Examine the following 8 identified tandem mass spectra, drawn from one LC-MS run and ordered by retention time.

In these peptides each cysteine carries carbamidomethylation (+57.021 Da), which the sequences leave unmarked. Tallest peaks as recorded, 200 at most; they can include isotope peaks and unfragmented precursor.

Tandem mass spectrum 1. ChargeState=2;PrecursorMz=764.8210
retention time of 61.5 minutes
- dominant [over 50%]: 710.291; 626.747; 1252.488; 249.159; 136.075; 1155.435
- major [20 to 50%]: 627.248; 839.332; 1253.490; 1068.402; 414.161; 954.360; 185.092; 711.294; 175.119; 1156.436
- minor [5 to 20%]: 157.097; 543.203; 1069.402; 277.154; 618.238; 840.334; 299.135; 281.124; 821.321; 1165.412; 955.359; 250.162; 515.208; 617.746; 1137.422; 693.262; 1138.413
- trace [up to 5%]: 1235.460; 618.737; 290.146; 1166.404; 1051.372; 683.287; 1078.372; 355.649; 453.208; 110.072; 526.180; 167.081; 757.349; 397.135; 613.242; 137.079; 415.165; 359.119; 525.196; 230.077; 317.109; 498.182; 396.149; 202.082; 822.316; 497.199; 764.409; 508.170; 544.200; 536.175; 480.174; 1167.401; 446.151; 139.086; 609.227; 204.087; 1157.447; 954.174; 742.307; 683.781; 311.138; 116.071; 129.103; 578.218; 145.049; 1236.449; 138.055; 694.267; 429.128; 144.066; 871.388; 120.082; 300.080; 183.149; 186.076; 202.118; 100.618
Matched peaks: 136.075 imm. Y | 137.079 imm. Y 13C | 157.097 int PS-CO | 167.081 int PS-H2O | 175.119 y_1 | 185.092 int PS | 202.082 int SN | 230.077 int ND | 249.159 a_2 | 250.162 a_2 13C | 277.154 b_2 | 281.124 int PSN-H2O | 290.146 y_2 | 299.135 int PSN | 317.109 int SND | 359.119 int NDE | 414.161 int PSND | 415.165 int PSND 13C | 446.151 int SNDE | 453.208 y_3 | 543.203 int PSNDE | 578.218 y_9++ | 613.242 y_4 | 617.746 y_10-H2O++ | 618.238 y_10-NH3++ | 618.737 y_10-NH3++ 13C | 626.747 y_10++ | 627.248 y_10++ 13C | 683.287 y_11++ | 693.262 y_5-NH3 | 694.267 y_5-NH3 13C | 710.291 y_5 | 711.294 y_5 13C | 821.321 y_6-H2O | 839.332 y_6 | 840.334 y_6 13C | 954.360 y_7 | 955.359 y_7 13C | 1051.372 y_8-NH3 | 1068.402 y_8 | 1069.402 y_8 13C | 1137.422 y_9-H2O | 1155.435 y_9 | 1156.436 y_9 13C | 1157.447 y_9 13C2 | 1235.460 y_10-NH3 | 1252.488 y_10 | 1253.490 y_10 13C
Ranking:
  YLPSNDEPCYDR, probability 99%
Formula: C65H93N17O24S
Calculated monoisotopic mass: 1527.6300 Da
Bond coverage: 11 of 11

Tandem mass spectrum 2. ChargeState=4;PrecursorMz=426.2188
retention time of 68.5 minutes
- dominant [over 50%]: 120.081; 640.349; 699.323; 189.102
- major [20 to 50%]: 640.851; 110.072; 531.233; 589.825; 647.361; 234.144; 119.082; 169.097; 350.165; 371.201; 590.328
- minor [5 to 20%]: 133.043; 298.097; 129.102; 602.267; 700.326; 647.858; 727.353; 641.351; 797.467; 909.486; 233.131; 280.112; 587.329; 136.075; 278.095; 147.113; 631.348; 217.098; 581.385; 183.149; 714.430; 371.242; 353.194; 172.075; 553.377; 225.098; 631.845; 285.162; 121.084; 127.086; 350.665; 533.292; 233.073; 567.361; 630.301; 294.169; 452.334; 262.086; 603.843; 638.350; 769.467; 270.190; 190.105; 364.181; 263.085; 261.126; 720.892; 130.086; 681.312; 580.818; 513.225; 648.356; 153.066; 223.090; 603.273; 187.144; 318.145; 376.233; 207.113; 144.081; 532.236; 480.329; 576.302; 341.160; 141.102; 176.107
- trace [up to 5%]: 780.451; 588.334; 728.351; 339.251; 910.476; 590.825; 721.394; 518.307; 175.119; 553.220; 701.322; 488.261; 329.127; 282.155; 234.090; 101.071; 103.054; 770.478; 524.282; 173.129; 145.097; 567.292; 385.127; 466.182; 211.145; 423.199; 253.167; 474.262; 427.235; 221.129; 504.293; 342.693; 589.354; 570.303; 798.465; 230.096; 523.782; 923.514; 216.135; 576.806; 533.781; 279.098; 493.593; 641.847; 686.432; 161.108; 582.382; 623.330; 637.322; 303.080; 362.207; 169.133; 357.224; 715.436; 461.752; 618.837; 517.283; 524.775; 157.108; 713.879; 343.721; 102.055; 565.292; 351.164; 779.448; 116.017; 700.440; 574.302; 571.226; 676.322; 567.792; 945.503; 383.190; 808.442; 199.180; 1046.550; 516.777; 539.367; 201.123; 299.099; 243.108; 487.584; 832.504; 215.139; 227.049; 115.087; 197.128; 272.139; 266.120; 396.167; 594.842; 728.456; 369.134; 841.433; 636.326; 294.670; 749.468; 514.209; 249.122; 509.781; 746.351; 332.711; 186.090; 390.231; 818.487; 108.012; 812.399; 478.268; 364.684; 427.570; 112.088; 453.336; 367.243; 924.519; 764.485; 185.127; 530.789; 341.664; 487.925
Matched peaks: 110.072 imm. H | 112.088 imm. R-NH3 | 120.081 imm. F | 121.084 imm. F 13C | 129.102 y_1-H2O | 130.086 y_1-NH3 | 133.043 imm. C(cam) | 147.113 y_1 | 216.135 y_2-H2O | 234.090 a_2 | 234.144 y_2 | 262.086 b_2 | 266.120 y_4++ | 353.194 y_3-H2O | 357.224 int SLR | 364.181 y_6++ | 364.684 y_6++ 13C | 367.243 int LRP | 371.201 y_3 | 383.190 b_6++ | 385.127 int CHS | 423.199 b_7-NH3++ | 480.329 int LRPL | 488.261 b_8++ | 504.293 int FSLR | 513.225 y_4-H2O | 514.209 y_4-NH3 | 531.233 y_4 | 532.236 y_4 13C | 567.292 int PLPVC | 594.842 y_10-H2O++ | 603.843 y_10++ | 630.301 y_5 | 638.350 y_11-H2O++ | 647.361 y_11++ | 647.858 y_11++ 13C | 648.356 y_11++ 13C2 | 720.892 y_12++ | 721.394 y_12++ 13C | 727.353 y_6 | 728.351 y_6 13C
Ranking:
  TCFSLRPLPVCHSK, probability 99%
Formula: C74H120N22O20S2
Calculated monoisotopic mass: 1700.8491 Da
Bond coverage: 10 of 13

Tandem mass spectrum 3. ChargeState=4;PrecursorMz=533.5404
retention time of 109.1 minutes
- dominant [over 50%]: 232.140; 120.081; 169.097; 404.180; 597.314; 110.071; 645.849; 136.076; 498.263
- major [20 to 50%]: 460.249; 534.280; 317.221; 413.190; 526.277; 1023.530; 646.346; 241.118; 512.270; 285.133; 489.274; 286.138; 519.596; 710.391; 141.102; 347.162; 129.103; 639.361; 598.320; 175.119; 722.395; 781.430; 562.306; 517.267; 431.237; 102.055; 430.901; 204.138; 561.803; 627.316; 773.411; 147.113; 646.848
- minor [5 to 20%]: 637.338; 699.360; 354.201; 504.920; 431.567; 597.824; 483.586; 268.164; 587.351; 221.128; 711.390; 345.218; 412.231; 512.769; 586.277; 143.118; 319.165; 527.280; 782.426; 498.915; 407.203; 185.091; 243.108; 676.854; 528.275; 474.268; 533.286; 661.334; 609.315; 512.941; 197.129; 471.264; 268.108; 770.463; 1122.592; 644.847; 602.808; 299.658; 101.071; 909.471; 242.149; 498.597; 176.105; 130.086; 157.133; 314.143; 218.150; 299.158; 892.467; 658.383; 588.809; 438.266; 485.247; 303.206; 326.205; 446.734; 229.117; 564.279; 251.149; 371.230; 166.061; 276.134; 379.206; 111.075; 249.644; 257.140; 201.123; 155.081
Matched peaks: 101.071 imm. Q | 110.071 imm. H | 111.075 imm. H 13C | 120.081 imm. F | 141.102 int PA-CO | 169.097 int PA | 175.119 y_1 | 201.123 int LD-CO | 229.117 int LD | 232.140 y_2 | 242.149 int QL | 243.108 int NQ | 251.149 int LH | 257.140 a_2 | 268.164 int PAV | 285.133 b_2 | 286.138 int LDG | 299.158 y_5++ | 314.143 int NQA | 347.162 y_3 | 379.206 int HQL | 412.231 b_7-H2O++ | 413.190 b_3 | 430.901 y_12+++ | 431.237 y_12+++ 13C | 431.567 y_12+++ 13C2 | 446.734 y_8-NH3++ | 460.249 y_4 | 498.263 y_14+++ | 498.597 y_14+++ 13C | 512.270 y_9++ | 512.769 y_9++ 13C | 526.277 b_4 | 527.280 b_4 13C | 561.803 y_10++ | 562.306 y_10++ 13C | 588.809 y_11-NH3++ | 597.314 y_5 | 598.320 y_5 13C | 637.338 y_12-NH3++ | 639.361 b_5 | 645.849 y_12++ | 646.346 y_12++ 13C | 646.848 y_12++ 13C2 | 710.391 y_6 | 711.390 y_6 13C | 722.395 b_6-H2O | 781.430 y_7 | 892.467 y_8-NH3 | 1023.530 y_9 | 1122.592 y_10
Ranking:
  FHQLLTTPAVNQALHLDGR, probability 99%
Formula: C95H151N29O27
Calculated monoisotopic mass: 2130.1334 Da
Bond coverage: 14 of 18

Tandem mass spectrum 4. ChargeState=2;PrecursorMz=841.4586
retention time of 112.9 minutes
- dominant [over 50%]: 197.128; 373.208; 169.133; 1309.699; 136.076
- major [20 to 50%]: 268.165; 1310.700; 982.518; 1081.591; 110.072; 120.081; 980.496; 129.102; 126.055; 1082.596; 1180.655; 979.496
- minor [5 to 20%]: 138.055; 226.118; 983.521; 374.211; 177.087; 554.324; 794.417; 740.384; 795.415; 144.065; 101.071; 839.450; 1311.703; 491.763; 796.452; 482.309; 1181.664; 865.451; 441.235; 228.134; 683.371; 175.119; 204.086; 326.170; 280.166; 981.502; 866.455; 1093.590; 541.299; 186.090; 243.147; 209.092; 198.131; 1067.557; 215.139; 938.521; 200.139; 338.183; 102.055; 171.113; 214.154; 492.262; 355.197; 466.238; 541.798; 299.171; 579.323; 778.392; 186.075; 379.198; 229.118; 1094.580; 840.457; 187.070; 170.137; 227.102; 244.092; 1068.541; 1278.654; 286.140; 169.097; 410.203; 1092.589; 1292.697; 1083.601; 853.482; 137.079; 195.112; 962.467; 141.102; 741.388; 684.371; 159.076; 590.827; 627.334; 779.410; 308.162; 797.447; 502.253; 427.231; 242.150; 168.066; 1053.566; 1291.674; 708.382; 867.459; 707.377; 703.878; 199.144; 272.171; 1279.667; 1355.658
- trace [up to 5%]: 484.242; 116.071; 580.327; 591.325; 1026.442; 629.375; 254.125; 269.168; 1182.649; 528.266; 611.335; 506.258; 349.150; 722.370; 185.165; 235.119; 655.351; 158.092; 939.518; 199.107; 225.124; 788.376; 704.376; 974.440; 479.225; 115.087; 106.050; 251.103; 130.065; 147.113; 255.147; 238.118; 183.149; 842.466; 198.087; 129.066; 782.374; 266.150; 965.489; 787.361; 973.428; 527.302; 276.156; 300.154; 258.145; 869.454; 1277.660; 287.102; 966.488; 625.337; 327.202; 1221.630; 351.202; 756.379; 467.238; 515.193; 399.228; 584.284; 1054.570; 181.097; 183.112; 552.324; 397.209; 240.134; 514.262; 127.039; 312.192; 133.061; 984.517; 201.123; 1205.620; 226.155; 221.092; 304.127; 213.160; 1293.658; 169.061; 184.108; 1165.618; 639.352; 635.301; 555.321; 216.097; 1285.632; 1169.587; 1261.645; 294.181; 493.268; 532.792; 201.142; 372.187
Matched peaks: 102.055 imm. E | 106.050 y_1 | 159.076 y_2-H2O | 177.087 y_2 | 226.118 b_2-NH3 | 243.147 b_2 | 258.145 y_3-H2O | 268.165 int PVA | 269.168 int PVA 13C | 276.156 y_3 | 286.140 int GEV | 294.181 int PTL-H2O | 300.154 int ELG | 308.162 int VEP-H2O | 312.192 int PTL | 326.170 int VEP | 327.202 int KPT | 355.197 y_4-H2O | 373.208 y_4 | 374.211 y_4 13C | 397.209 int EPVA | 441.235 int PTLE | 484.242 y_5-H2O | 491.763 b_9++ | 492.262 b_9++ 13C | 502.253 y_5 | 532.792 b_10-NH3++ | 541.299 b_10++ | 541.798 b_10++ 13C | 554.324 b_5 | 590.827 b_11++ | 591.325 b_11++ 13C | 611.335 int PTLELG | 655.351 b_12++ | 683.371 b_6 | 684.371 b_6 13C | 703.878 b_13++ | 704.376 b_13++ 13C | 796.452 b_7 | 853.482 b_8 | 965.489 b_9-NH3 | 966.488 b_9-NH3 13C | 982.518 b_9 | 983.521 b_9 13C | 984.517 b_9 13C2 | 1081.591 b_10 | 1082.596 b_10 13C | 1083.601 b_10 13C2 | 1180.655 b_11 | 1181.664 b_11 13C | 1291.674 b_12-H2O | 1309.699 b_12 | 1310.700 b_12 13C | 1311.703 b_12 13C2
Ranking:
  NKPTLELGEVVEPVAS, probability 90%
Formula: C74H124N18O26
Calculated monoisotopic mass: 1680.8934 Da
Bond coverage: 12 of 15

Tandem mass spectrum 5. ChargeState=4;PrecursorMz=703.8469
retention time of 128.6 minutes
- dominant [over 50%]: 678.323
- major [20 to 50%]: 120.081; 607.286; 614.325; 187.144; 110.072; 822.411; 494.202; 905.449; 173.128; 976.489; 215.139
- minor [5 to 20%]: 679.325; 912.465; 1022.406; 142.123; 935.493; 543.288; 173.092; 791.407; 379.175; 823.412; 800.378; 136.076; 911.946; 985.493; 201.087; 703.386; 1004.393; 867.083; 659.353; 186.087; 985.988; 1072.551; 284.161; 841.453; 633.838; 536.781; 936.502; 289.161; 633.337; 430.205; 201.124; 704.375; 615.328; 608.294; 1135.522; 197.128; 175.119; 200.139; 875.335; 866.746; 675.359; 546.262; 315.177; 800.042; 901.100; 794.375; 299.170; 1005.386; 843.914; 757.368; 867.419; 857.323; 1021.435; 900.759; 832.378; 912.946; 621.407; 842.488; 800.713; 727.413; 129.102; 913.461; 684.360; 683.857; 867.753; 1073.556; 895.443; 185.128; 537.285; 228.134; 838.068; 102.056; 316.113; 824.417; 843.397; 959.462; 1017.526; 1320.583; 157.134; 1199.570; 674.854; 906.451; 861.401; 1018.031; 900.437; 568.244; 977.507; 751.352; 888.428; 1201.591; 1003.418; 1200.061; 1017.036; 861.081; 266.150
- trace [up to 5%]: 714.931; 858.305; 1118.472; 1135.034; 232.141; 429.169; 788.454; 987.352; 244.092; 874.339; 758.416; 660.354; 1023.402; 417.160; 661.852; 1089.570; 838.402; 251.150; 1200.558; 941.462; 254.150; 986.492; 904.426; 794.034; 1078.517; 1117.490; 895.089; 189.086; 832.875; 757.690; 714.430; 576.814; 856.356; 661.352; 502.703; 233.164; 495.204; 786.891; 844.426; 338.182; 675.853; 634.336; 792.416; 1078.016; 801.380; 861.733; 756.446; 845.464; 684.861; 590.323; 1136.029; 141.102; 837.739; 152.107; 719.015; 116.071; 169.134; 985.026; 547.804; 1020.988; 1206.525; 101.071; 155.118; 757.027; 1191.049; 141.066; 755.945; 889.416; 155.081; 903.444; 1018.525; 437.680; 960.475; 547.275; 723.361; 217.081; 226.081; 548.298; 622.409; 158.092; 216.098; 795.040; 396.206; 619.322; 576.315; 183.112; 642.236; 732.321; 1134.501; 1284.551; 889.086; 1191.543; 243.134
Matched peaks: 101.071 imm. Q | 102.056 imm. E | 110.072 imm. H | 120.081 imm. F | 136.076 imm. Y | 158.092 y_1-NH3 | 175.119 y_1 | 187.144 a_2 | 197.128 b_2-H2O | 215.139 b_2 | 284.161 b_3-H2O | 289.161 y_2 | 429.169 int ENNA | 536.781 y_8++ | 537.285 y_8++ 13C | 546.262 y_4 | 659.353 y_5 | 660.354 y_5 13C | 661.352 y_5 13C2 | 719.015 y_18+++ | 757.027 y_19+++ | 800.042 y_20+++ | 800.378 y_20+++ 13C | 800.713 y_20+++ 13C2 | 822.411 y_6 | 823.412 y_6 13C | 824.417 y_6 13C2 | 837.739 y_21+++ | 838.068 y_21+++ 13C | 838.402 y_21+++ 13C2 | 866.746 y_22+++ | 867.083 y_22+++ 13C | 867.419 y_22+++ 13C2 | 867.753 y_22+++ 13C3 | 900.437 y_23+++ | 911.946 y_15++ | 935.493 y_7 | 936.502 y_7 13C | 1020.988 y_17++ | 1072.551 y_8 | 1073.556 y_8 13C | 1078.016 y_18++ | 1078.517 y_18++ 13C | 1135.034 y_19++ | 1191.049 y_20-NH3++ | 1191.543 y_20-NH3++ 13C | 1199.570 y_20++ | 1200.061 y_20++ 13C | 1200.558 y_20++ 13C2 | 1201.591 y_9
Ranking:
  ITSIENNAFHNAGELEHLYLQENR, probability 99%
Formula: C122H186N36O41
Calculated monoisotopic mass: 2811.3576 Da
Bond coverage: 16 of 23

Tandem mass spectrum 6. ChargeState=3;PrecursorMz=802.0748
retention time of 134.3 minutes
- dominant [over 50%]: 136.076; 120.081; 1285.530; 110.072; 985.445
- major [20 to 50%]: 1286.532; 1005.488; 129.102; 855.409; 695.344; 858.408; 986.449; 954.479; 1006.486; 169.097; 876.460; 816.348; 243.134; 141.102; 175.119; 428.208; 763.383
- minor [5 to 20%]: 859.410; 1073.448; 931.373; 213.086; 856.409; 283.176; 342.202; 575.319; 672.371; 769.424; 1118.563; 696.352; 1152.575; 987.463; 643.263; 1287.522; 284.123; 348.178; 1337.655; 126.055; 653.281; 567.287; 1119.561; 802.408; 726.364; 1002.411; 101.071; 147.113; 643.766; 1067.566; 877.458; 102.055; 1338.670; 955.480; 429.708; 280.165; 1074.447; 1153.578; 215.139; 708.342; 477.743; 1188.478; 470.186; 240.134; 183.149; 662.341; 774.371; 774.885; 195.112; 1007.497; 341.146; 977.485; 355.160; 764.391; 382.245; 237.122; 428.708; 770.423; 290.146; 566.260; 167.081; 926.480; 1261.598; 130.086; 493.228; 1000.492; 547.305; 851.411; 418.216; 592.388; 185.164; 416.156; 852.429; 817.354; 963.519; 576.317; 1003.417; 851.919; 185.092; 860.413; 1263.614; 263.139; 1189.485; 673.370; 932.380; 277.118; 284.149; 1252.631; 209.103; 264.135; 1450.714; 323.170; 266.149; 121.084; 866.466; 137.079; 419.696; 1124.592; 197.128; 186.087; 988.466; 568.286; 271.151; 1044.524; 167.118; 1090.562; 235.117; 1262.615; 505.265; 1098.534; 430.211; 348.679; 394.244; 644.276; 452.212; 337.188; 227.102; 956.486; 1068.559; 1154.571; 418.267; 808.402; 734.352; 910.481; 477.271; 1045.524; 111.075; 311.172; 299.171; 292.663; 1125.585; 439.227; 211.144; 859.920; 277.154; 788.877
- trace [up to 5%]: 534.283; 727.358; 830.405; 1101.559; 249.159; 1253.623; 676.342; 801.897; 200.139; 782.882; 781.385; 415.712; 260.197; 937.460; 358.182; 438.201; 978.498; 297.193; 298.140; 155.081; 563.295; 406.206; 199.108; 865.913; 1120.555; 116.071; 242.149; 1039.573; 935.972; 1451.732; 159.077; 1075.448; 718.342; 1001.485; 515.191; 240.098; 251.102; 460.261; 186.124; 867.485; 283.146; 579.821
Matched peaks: 101.071 imm. Q | 102.055 imm. E | 120.081 imm. F | 121.084 imm. F 13C | 129.102 y_1-H2O | 130.086 y_1-NH3 | 147.113 y_1 | 260.197 y_2 | 271.151 b_2 | 299.171 int LGQ | 341.146 int PNE | 342.202 int EVL | 418.216 b_3 | 418.267 y_4 | 419.696 b_7-NH3++ | 428.208 b_7++ | 428.708 b_7++ 13C | 438.201 int PPNE | 477.743 b_8++ | 534.283 b_9++ | 547.305 y_5 | 662.341 y_6 | 708.342 b_6-H2O | 726.364 b_6 | 763.383 y_7 | 764.391 y_7 13C | 855.409 b_7 | 856.409 b_7 13C | 876.460 y_8 | 877.458 y_8 13C | 926.480 a_8 | 937.460 b_8-NH3 | 954.479 b_8 | 955.480 b_8 13C | 956.486 b_8 13C2 | 1039.573 a_9 | 1067.566 b_9 | 1124.592 b_10 | 1152.575 y_10 | 1153.578 y_10 13C | 1252.631 b_11 | 1263.614 y_11-NH3 | 1337.655 y_12 | 1338.670 y_12 13C | 1450.714 y_13
Ranking:
  NRFPPNEVLGQFELTDESAIK, probability 99%
Formula: C107H166N28O35
Calculated monoisotopic mass: 2403.2070 Da
Bond coverage: 15 of 20

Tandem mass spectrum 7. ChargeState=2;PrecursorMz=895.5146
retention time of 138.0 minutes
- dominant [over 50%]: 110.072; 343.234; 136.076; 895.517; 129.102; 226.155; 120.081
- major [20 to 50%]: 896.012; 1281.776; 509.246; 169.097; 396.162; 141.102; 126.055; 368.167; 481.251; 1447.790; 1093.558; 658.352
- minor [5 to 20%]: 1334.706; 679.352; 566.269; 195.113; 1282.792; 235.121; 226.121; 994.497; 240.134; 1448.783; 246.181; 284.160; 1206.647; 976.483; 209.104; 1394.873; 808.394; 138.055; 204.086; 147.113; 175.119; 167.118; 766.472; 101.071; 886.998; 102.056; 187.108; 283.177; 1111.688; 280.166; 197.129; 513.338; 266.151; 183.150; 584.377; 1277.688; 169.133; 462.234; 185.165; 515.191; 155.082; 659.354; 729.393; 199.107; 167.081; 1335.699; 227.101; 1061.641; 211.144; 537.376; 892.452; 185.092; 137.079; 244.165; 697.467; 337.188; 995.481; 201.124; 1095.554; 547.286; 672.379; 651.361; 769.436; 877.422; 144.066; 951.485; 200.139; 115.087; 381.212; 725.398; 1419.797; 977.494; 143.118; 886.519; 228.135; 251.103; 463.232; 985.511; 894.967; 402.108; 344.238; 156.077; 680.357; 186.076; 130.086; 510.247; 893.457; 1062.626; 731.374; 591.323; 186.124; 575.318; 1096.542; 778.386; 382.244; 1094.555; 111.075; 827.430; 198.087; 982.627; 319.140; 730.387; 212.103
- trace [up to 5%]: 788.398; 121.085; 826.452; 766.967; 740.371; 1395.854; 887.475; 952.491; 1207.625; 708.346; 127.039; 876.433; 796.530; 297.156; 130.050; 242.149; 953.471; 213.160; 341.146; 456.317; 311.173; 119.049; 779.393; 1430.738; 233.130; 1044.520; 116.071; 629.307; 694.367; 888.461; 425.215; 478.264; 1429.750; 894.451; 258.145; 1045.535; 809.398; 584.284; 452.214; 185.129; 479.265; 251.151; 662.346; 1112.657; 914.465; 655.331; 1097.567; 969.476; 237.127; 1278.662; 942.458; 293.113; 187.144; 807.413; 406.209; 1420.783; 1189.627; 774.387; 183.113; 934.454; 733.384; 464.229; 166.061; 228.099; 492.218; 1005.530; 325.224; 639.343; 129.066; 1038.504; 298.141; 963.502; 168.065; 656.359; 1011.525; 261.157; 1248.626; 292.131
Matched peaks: 102.056 imm. E | 110.072 imm. H | 111.075 imm. H 13C | 242.149 int IAG | 246.181 y_2 | 325.224 y_3-H2O | 343.234 y_3 | 344.238 y_3 13C | 368.167 a_4 | 396.162 b_4 | 456.317 y_4 | 481.251 a_5 | 492.218 b_5-NH3 | 509.246 b_5 | 510.247 b_5 13C | 513.338 y_5 | 547.286 b_11++ | 566.269 b_6 | 584.377 y_6 | 639.343 b_13++ | 651.361 a_7 | 679.352 b_7 | 680.357 b_7 13C | 697.467 y_7 | 766.472 y_15++ | 766.967 y_15++ 13C | 796.530 y_8 | 808.394 b_8 | 809.398 b_8 13C | 877.422 b_9-H2O | 886.998 p-NH3++ | 895.517 p++ | 896.012 p++ 13C | 976.483 b_10-H2O | 977.494 b_10-H2O 13C | 982.627 y_10 | 994.497 b_10 | 1093.558 b_11 | 1094.555 b_11 13C | 1095.554 b_11 13C2 | 1189.627 b_12-NH3 | 1206.647 b_12 | 1277.688 b_13 | 1281.776 y_13 | 1334.706 b_14 | 1335.699 b_14 13C | 1394.873 y_14 | 1419.797 a_15 | 1447.790 b_15 | 1448.783 b_15 13C
Ranking:
  GSNHLGIESVVIAGLPKV, probability 99%
Formula: C80H136N22O24
Calculated monoisotopic mass: 1789.0098 Da
Bond coverage: 13 of 17

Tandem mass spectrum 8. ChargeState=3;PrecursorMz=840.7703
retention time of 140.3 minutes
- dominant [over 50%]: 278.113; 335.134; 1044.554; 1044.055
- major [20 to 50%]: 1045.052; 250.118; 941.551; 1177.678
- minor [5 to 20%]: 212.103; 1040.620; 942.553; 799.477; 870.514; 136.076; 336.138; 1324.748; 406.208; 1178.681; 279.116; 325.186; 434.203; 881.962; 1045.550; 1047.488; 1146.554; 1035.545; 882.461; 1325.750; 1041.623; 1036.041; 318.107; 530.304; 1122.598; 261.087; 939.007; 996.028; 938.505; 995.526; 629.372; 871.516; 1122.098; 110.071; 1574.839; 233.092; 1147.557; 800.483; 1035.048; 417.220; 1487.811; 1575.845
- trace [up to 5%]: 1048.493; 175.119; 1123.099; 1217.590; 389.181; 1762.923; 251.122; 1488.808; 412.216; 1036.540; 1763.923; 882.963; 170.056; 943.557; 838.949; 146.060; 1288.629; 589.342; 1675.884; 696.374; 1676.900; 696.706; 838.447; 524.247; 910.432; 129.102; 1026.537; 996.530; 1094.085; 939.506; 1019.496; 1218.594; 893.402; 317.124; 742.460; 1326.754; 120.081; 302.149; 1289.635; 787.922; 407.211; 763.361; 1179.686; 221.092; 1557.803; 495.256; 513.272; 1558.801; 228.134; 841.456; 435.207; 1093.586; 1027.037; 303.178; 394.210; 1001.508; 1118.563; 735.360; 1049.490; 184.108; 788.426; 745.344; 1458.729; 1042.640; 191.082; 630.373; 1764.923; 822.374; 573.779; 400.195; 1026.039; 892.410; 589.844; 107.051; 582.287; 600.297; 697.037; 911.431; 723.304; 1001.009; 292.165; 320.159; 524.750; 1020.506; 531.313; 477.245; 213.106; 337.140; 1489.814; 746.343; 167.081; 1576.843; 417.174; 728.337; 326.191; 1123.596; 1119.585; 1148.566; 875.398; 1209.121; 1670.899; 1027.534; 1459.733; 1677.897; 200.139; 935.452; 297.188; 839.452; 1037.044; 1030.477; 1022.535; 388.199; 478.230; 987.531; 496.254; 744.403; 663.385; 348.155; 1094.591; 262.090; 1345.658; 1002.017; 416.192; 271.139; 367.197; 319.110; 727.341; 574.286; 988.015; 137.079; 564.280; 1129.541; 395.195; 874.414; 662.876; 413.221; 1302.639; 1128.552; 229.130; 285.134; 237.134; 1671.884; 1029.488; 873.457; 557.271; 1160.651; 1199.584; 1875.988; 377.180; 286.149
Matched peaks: 110.071 imm. H | 120.081 imm. F | 136.076 imm. Y | 137.079 imm. Y 13C | 175.119 y_1 | 184.108 int PN-CO | 200.139 int NL-CO | 212.103 int PN | 213.106 int PN 13C | 221.092 int YG | 228.134 int NL | 237.134 int HV | 250.118 a_2 | 251.122 a_2 13C | 261.087 b_2-NH3 | 262.090 b_2-NH3 13C | 278.113 b_2 | 279.116 b_2 13C | 285.134 int FH | 286.149 y_2-NH3 | 303.178 y_2 | 317.124 b_3-H2O | 318.107 b_3-NH3 | 319.110 b_3-NH3 13C | 320.159 int YGV | 325.186 int PNL | 326.191 int PNL 13C | 335.134 b_3 | 336.138 b_3 13C | 337.140 b_3 13C2 | 400.195 y_3-NH3 | 406.208 a_4 | 407.211 a_4 13C | 412.216 int PNLS | 413.221 int PNLS 13C | 416.192 b_4-H2O | 417.174 b_4-NH3 | 417.220 y_3 | 434.203 b_4 | 435.207 b_4 13C | 513.272 y_4-NH3 | 530.304 y_4 | 531.313 y_4 13C | 589.342 y_11++ | 589.844 y_11++ 13C | 600.297 int PNLSTS | 629.372 y_5 | 630.373 y_5 13C | 662.876 y_12++ | 742.460 y_6 | 744.403 y_13++ | 787.922 y_14++ | 788.426 y_14++ 13C | 799.477 y_7 | 800.483 y_7 13C | 838.447 y_15++ | 838.949 y_15++ 13C | 839.452 y_15++ 13C2 | 870.514 y_8 | 871.516 y_8 13C | 873.457 y_16-NH3++ | 881.962 y_16++ | 882.461 y_16++ 13C | 882.963 y_16++ 13C2 | 938.505 y_17++ | 939.007 y_17++ 13C | 939.506 y_17++ 13C2 | 941.551 y_9 | 942.553 y_9 13C | 943.557 y_9 13C2 | 995.526 y_18++ | 996.028 y_18++ 13C | 996.530 y_18++ 13C2 | 1035.048 y_19-H2O++ | 1035.545 y_19-NH3++ | 1036.041 y_19-NH3++ 13C | 1036.540 y_19-NH3++ 13C2 | 1037.044 y_19-NH3++ 13C3 | 1040.620 y_10 | 1041.623 y_10 13C | 1044.055 y_19++ | 1044.554 y_19++ 13C | 1045.052 y_19++ 13C2 | 1045.550 y_19++ 13C3 | 1093.586 y_20++ | 1094.085 y_20++ 13C | 1094.591 y_20++ 13C2 | 1122.098 y_21++ | 1122.598 y_21++ 13C | 1123.099 y_21++ 13C2 | 1123.596 y_21++ 13C3 | 1160.651 y_11-NH3 | 1177.678 y_11 | 1178.681 y_11 13C | 1179.686 y_11 13C2 | 1324.748 y_12 | 1325.750 y_12 13C | 1326.754 y_12 13C2 | 1487.811 y_13 | 1488.808 y_13 13C | 1489.814 y_13 13C2 | 1557.803 y_14-NH3 | 1558.801 y_14-NH3 13C | 1574.839 y_14 | 1575.845 y_14 13C | 1576.843 y_14 13C2 | 1675.884 y_15 | 1676.900 y_15 13C | 1677.897 y_15 13C2 | 1762.923 y_16 | 1763.923 y_16 13C | 1764.923 y_16 13C2 | 1875.988 y_17
Ranking:
  NYGVPNLSTSYFHVAAGLVLNQR, probability 99%
Formula: C114H174N32O33
Calculated monoisotopic mass: 2519.2921 Da
Bond coverage: 21 of 22

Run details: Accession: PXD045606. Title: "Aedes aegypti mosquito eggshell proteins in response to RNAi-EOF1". Sampled organism(s): Aedes aegypti aegypti. Sample conditions: material: eggshell from mature ovarian follicles; extract: 6 M guanidine hydrochloride extraction, gel band; time: 4 days after blood meal. Proteolytic enzyme: trypsin. Acquisition instrument: Q Exactive Plus.